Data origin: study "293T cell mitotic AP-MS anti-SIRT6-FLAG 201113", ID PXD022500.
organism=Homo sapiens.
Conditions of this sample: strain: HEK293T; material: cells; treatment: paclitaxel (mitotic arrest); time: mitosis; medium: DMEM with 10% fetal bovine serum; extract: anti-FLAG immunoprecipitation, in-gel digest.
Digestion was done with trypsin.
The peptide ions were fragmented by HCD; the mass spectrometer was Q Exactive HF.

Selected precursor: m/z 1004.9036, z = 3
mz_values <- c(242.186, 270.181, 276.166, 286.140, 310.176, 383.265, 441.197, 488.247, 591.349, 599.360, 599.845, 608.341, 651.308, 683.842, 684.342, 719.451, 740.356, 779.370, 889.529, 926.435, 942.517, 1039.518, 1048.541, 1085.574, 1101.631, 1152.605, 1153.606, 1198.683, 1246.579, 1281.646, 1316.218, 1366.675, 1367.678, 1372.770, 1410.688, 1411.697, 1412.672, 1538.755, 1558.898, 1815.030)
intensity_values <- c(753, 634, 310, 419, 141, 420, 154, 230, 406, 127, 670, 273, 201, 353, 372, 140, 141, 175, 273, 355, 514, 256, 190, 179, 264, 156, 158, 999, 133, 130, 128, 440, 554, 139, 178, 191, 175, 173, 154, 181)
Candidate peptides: {"(cam)-VLLFSLPHPEALLAQQPPDAVKPAIYK": "35%"}
Precursor neutral mass: 3011.689 Da
Peak labels: 310.176 y2; 591.349 y5; 719.451 y6; 1101.631 y10; 1198.683 y11; 599.845 y11(2+); 270.181 b2; 383.265 b3; 1558.898 b14; 1815.030 b16; 599.360 b5-H2O; 242.186 a2; 286.140 internal DAV; 608.341 internal PPDAVK